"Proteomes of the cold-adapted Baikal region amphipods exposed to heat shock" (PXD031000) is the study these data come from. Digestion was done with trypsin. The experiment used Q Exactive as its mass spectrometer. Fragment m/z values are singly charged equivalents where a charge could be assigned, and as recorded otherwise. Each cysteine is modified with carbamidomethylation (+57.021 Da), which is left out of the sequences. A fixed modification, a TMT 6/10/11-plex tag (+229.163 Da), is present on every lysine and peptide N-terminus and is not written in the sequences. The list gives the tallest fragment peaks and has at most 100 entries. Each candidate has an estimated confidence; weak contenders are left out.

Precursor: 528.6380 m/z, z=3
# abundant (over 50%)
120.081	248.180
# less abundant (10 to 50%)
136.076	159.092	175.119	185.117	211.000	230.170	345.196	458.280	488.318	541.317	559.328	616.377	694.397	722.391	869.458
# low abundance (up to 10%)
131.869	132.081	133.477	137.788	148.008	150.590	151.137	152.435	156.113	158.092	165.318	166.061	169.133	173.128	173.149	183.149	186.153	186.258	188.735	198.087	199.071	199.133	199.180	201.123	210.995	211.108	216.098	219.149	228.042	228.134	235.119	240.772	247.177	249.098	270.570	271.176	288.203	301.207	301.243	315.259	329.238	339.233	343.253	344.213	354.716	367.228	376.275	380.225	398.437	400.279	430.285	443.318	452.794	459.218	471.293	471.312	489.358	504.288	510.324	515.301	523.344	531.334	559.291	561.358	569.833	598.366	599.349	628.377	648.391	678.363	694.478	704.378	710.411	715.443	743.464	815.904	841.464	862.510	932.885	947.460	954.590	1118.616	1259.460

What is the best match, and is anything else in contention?
DITYFVQSLLR
How sure: very high
Runners-up: none close

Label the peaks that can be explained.
175.119,y1
288.203,y2
488.318,y4
616.377,y5
715.443,y6
862.510,y7
345.196,b1
458.280,b2
559.328,b3
722.391,b4
869.458,b5
158.092,y1-NH3
271.176,y2-NH3
471.293,y4-NH3
598.366,y5-H2O
599.349,y5-NH3
504.288,y8-H2O²⁺
541.317,b3-H2O
704.378,b4-H2O
430.285,a2
531.334,a3
694.397,a4
841.464,a5
173.128,SL-CO internal
198.087,QS-H2O internal
201.123,SL internal
216.098,QS internal
228.134,VQ internal
120.081,imm. F
136.076,imm. Y
230.170,tag ion

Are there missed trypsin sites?
No missed cleavages.